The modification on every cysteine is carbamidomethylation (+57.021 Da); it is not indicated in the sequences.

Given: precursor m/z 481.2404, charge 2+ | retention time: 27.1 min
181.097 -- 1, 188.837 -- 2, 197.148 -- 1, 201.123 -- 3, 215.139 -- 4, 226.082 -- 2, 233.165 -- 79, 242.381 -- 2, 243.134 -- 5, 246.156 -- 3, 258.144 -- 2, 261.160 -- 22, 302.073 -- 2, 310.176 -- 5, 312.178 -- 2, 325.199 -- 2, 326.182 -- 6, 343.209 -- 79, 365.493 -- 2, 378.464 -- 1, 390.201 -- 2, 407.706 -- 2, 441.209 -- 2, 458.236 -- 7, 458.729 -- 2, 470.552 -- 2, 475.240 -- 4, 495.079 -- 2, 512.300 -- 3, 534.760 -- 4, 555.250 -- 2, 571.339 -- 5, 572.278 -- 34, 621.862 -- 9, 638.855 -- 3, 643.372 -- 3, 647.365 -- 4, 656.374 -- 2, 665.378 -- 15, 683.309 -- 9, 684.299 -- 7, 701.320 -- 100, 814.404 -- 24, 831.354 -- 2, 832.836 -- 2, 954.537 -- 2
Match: FLENDPAR, 99%
Mods: none
Monoisotopic mass: 960.4665 Da
Bonds covered: 6 of 7
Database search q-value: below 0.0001
Measured neutral mass: 960.466 Da
Order taken from the database: A7-R8
What each peak is:
215.139 internal LE-CO
233.165 a(2)
243.134 internal LE
246.156 y(2)
261.160 b(2)
325.199 y(3)-H2O
326.182 y(3)-NH3
343.209 y(3)
390.201 b(3)
407.706 y(7) 2+
441.209 y(4)-NH3
458.236 y(4)
555.250 y(5)-NH3
572.278 y(5)
683.309 y(6)-H2O
684.299 y(6)-NH3
701.320 y(6)
814.404 y(7)

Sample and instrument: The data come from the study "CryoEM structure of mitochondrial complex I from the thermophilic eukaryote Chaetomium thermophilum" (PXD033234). Taxonomy: Thermochaetoides thermophila. The sample: material: purified mitochondrial complex I. The protease here was trypsin. MS/MS on Orbitrap Fusion Lumos, fragmentation by HCD.